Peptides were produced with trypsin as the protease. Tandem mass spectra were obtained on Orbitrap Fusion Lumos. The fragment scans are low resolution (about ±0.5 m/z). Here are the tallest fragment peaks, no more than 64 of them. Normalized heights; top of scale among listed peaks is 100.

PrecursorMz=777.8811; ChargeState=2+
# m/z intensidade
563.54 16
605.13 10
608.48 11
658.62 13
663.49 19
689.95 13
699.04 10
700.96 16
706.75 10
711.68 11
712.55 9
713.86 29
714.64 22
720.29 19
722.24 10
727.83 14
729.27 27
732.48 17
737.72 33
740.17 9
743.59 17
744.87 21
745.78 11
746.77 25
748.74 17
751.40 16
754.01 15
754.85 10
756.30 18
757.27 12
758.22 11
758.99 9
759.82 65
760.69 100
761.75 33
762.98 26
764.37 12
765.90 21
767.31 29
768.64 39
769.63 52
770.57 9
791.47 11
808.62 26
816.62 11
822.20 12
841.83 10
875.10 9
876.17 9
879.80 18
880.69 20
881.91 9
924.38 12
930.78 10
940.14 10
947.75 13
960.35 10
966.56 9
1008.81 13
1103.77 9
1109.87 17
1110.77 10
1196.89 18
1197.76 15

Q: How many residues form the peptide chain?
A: Length: 16 residues.

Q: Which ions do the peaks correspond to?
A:
* 608.48 = y(6)
* 737.72 = y(7)
* 808.62 = y(8)
* 879.80 = y(9)
* 1008.81 = y(10)
* 1109.87 = y(11)
* 1196.89 = y(12)
* 947.75 = b(10)
* 658.62 = b(7)-H2O
* 1103.77 = b(12)-H2O
* 768.64 = parent-H2O(2+)
* 1110.77 = y(11)+i
* 1197.76 = y(12)+i

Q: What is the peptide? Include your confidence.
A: ASTVSTEAAESSSSIK
Match confidence: confident, 99%

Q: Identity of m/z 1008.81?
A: The annotation at m/z 1008.81 is y(10), which stands for the last 10 residues (EAAESSSSIK), charge 1+.

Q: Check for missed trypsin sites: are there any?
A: It has none.